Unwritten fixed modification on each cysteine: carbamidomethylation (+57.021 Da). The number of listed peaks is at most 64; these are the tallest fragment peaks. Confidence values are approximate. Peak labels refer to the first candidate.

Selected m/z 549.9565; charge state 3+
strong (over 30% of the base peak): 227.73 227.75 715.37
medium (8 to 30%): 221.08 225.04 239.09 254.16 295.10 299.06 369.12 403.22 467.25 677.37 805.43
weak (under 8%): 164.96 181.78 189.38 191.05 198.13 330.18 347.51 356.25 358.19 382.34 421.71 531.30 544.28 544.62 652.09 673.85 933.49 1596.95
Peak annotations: y_6 (715.37), y_6^2+ (358.19), b_2 (254.16), b_6 (677.37), b_7 (805.43), b_7^2+ (403.22), b_8 (933.49), b_8^2+ (467.25), b_5-H2O (531.30), b_6-H2O^2+ (330.18), precursor-NH3^3+ (544.28), precursor-NH3^3+ isotope (544.62)
Top hit: RPPPTQQQPQQSQK
Confidence: highly likely, 90%
Elemental formula: C69H114N24O23 | Precursor error: -0.7 ppm | Explained intensity: 31% | Bonds covered: 4 of 13 | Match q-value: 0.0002 | Measured neutral mass: 1646.848 Da

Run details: The digestion used trypsin. Fragmentation | HCD.